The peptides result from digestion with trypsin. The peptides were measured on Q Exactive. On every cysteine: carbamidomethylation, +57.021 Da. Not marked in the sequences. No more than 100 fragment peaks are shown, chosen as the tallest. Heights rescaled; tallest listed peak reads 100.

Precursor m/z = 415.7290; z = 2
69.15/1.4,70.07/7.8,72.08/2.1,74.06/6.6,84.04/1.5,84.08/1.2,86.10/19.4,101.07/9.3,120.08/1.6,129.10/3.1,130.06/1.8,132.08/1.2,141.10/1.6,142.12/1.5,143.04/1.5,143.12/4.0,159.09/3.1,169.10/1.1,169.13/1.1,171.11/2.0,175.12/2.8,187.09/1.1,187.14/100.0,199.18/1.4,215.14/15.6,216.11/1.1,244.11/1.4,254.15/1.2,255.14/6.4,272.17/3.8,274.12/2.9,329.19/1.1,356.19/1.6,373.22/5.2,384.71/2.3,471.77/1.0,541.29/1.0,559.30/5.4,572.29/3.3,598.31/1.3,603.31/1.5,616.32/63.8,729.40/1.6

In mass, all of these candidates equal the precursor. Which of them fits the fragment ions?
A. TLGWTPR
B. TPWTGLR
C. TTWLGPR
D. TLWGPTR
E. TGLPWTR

A (TLGWTPR).

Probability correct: 99%
Fragment annotation: 175.12 (y1), 272.17 (y2), 373.22 (y3), 559.30 (y4), 616.32 (y5), 729.40 (y6), 215.14 (b2), 255.14 (y2-17), 356.19 (y3-17), 541.29 (y4-18), 598.31 (y5-18), 254.15 (b3-18), 74.06 (a1), 187.14 (a2), 143.12 (internal-LG-28), 171.11 (internal-LG), 216.11 (internal-GW-28), 244.11 (internal-GW), 70.07 (P immonium), 86.10 (L/I immonium), 159.09 (W immonium)